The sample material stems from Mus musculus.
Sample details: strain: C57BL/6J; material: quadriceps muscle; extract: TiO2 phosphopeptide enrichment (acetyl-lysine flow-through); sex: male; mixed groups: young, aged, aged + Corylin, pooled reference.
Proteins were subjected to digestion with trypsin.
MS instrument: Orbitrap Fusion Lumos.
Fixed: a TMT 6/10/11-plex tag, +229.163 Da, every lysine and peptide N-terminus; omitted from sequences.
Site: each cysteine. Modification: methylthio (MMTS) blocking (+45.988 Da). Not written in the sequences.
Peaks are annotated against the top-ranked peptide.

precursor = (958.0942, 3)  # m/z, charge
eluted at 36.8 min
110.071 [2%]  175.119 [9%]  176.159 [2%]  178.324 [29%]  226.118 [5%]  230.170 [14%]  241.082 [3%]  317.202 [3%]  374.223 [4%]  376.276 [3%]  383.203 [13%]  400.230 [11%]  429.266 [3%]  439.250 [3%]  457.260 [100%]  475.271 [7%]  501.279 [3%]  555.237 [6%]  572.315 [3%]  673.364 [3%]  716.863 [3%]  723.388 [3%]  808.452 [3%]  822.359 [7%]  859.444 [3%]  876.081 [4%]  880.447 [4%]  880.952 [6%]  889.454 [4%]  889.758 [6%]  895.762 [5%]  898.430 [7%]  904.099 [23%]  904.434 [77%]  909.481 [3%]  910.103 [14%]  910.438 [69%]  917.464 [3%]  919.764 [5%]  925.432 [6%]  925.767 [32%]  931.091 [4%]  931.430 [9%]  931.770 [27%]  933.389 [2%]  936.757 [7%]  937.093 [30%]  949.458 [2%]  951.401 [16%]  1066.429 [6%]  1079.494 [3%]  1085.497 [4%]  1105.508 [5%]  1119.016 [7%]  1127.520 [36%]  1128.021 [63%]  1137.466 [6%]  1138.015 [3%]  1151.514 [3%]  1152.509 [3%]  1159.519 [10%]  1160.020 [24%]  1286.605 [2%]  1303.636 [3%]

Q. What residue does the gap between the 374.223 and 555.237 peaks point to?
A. Gap: 181.014 | Match: threonine (T) with phosphorylation | Residue mass: 181.014

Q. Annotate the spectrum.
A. 175.119 (y1); 230.170 (whole tag); 317.202 (b1); 374.223 (b2); 383.203 (y3-NH3); 400.230 (y3); 457.260 (b3-H3PO4); 501.279 (y4); 555.237 (b3); 572.315 (y5); 673.364 (y6); 822.359 (y7); 925.432 (p-H3PO4+++); 933.389 (y8-H2O); 936.757 (p-CH4SO+++); 951.401 (y8); 1066.429 (y9); 1127.520 (y21-CH4SO++); 1128.021 (y21-CH4SO++ M+1); 1137.466 (y10); 1159.519 (y21++); 1160.020 (y21++ M+1)

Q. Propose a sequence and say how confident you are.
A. SGT(ph)PPRPGSVTNM(ox)QADECTATPQR
Assignment confidence: 0.90
Other candidates: none

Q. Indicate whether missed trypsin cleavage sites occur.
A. No missed cleavages.

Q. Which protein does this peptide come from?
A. Serine/arginine repetitive matrix protein 2 (Srrm2, Q8BTI8), residues 821 to 844.